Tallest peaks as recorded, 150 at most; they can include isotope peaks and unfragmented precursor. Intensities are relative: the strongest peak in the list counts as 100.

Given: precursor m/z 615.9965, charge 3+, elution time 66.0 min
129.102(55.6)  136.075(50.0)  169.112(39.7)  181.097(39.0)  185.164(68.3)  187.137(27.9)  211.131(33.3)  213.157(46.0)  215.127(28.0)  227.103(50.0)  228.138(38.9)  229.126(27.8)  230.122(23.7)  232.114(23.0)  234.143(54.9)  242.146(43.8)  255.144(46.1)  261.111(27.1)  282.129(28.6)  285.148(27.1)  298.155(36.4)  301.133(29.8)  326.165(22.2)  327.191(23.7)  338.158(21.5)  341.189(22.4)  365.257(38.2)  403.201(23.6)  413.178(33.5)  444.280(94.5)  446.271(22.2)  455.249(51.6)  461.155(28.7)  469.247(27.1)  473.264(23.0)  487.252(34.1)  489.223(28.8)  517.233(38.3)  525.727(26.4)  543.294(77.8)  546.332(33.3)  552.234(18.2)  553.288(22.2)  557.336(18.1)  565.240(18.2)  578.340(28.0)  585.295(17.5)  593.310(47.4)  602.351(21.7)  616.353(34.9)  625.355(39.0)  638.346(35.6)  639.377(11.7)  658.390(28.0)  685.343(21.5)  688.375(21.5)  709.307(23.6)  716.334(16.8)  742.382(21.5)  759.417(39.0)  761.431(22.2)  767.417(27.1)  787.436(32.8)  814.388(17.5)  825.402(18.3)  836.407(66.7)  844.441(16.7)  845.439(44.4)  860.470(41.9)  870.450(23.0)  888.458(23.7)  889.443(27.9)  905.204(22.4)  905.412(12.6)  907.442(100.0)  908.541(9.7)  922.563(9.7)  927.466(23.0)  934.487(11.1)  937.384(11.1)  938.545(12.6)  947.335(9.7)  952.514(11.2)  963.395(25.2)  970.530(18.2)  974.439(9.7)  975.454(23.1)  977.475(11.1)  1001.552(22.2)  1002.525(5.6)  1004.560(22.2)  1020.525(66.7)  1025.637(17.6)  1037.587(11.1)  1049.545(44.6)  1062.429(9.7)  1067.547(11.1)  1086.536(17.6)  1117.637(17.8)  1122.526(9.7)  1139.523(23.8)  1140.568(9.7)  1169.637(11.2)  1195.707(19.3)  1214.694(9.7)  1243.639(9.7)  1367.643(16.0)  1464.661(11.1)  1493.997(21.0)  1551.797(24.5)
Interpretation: RTEVGPFTLNDATPLSK 90%
Mods: none
Monoisotopic mass: 1844.9632 Da
Mass error: +2.4 ppm
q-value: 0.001
Species: Corynebacterium glutamicum
Stretches of unproven order: R1-G5, P6-T8, N10-T13, P14-L15, S16-K17
Fragment matches: 129.10 y1-H2O+; 234.14 y2+; 444.28 y4+; 469.25 b4-NH3+; 543.29 b5+; 845.44 y8+; 870.45 b8-H2O+; 888.46 b8+; 1001.55 b9+

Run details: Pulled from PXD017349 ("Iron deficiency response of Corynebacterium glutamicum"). Sample source (organism): Corynebacterium glutamicum ATCC 13032. The study examines how the soil bacterium Corynebacterium glutamicum adjusts its proteome to iron limitation during growth in glucose minimal medium. Wild-type cells were grown with regular (36 µM) or low (1 µM) iron in biological triplicates, with technical replicates, and harvested in late exponential phase. They were analysed by shotgun nanoLC-MS/MS and SWATH-MS quantification. Experimental condition: strain: ATCC 13032; genotype: wild type; material: cells; medium: glucose minimal medium; time: late exponential phase; treatment: regular iron; dose: 36 µM iron. Proteins were subjected to digestion with trypsin. Analysis was carried out on TripleTOF 6600.